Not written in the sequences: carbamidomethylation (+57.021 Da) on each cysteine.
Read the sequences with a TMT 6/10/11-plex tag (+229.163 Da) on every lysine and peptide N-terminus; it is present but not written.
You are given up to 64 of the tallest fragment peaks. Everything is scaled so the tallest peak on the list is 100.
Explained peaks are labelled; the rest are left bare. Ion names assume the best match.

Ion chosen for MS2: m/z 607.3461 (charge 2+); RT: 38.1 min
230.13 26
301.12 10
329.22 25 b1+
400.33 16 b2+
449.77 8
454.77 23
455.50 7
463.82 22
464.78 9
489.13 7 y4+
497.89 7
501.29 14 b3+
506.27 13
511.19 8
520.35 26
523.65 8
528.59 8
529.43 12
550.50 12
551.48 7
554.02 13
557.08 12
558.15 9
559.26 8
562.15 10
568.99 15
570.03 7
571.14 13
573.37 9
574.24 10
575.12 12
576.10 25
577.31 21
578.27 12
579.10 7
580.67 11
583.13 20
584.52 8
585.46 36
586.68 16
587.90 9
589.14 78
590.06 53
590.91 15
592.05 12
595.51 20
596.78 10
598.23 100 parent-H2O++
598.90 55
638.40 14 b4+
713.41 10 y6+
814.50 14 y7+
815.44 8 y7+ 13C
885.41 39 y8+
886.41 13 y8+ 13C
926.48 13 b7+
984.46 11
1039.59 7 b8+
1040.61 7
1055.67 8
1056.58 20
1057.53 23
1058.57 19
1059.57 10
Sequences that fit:
1) VATHSSNIR - high, 99%
Modifications: only the fixed ones; Chemical formula: C48[13C]4H89N16[15N]O16; Calculated mass: 1212.6778 Da; Bond coverage: 7 of 8; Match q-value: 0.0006; Protein: MAP7 domain-containing protein 3 (MAP7D3, Q8IWC1); Protein's organism: Homo sapiens; Precursor neutral mass: 1212.678 Da

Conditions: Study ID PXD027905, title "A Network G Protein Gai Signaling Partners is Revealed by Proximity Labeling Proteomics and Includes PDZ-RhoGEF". The sample comes from Homo sapiens. The protein sample was treated with trypsin for digestion. Which instrument and fragmentation? Orbitrap Fusion and CID. Fragment tolerance: 0.5 m/z.